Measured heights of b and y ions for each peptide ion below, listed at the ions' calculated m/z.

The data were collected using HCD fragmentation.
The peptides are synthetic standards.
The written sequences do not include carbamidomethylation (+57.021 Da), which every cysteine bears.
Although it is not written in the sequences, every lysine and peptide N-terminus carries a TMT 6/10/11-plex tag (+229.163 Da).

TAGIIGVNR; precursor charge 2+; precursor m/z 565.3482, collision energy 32
175.1190 = 72 y1
289.1619 = 6 y2
331.2179 = 32 b1
388.2303 = 3 y3
402.2550 = 18 b2
445.2518 = 15 y4
459.2765 = 27 b3
558.3358 = 24 y5
572.3605 = 100 b4
671.4199 = 9 y6
685.4446 = 55 b5
728.4413 = 36 y7
742.4661 = 93 b6
799.4785 = 59 y8
841.5345 = 41 b7
955.5774 = 38 b8

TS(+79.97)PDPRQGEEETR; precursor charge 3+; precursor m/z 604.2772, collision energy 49
175.1190 = 96 y1
276.1666 = 100 y2
331.2179 = 27 b1
405.2092 = 15 y3
502.7414 = 5 y8^2
534.2518 = 19 y4
551.2678 = 73 y9^2
663.2944 = 5 y5
710.2960 = 8 b4
720.3159 = 25 y6
848.3745 = 21 y7

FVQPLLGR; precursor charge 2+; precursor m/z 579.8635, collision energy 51
175.1190 = 59 y1
232.1404 = 17 y2
345.2245 = 12 y3
377.2386 = 100 b1
458.3085 = 4 y4
476.3070 = 97 b2
555.3613 = 24 y5
604.3656 = 92 b3
683.4199 = 3 y6
701.4184 = 3 b4
782.4883 = 5 y7
814.5024 = 1 b5

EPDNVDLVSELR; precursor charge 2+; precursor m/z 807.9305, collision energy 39
175.1190 = 49 y1
288.2030 = 65 y2
359.2128 = 100 b1
417.2456 = 4 y3
456.2656 = 3 b2
504.2776 = 8 y4
571.2925 = 35 b3
603.3461 = 7 y5
685.3354 = 21 b4
716.4301 = 65 y6
784.4039 = 5 b5
831.4570 = 9 y7
899.4308 = 38 b6
930.5255 = 4 y8
1012.5148 = 10 b7
1044.5684 = 23 y9
1111.5833 = 3 b8
1159.5953 = 3 y10
1198.6154 = 1 b9
1256.6481 = 19 y11
1440.7419 = 2 b11

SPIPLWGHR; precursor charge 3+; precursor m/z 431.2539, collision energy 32
175.1190 = 18 y1
278.1429 = 3 y4^2
312.1779 = 3 y2
317.2022 = 49 b1
369.1993 = 28 y3
383.2114 = 10 y6^2
414.2550 = 6 b2
527.3391 = 100 b3
555.2786 = 77 y4
624.3918 = 1 b4
668.3627 = 25 y5
737.4759 = 12 b5
765.4155 = 44 y6

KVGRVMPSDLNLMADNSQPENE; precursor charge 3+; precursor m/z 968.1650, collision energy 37
148.0604 = 5 y1
262.1034 = 43 y2
294.2177 = 1 b1^2
391.1460 = 5 y3
450.3132 = 4 b4^2
488.1987 = 79 y4
499.8474 = 3 b5^2
565.3676 = 7 b6^2
587.4281 = 11 b1
613.8940 = 2 b7^2
657.4100 = 2 b8^2
686.4965 = 2 b2
714.9235 = 88 b9^2
771.4655 = 15 b10^2
828.4870 = 100 b11^2
885.0291 = 54 b12^2
899.6191 = 3 b4
950.5493 = 36 b13^2
986.0678 = 18 b14^2
998.6875 = 2 b5
1043.5813 = 53 b15^2
1100.6028 = 21 b16^2
1144.1188 = 19 b17^2
1208.1481 = 18 b18^2
1428.8397 = 8 b9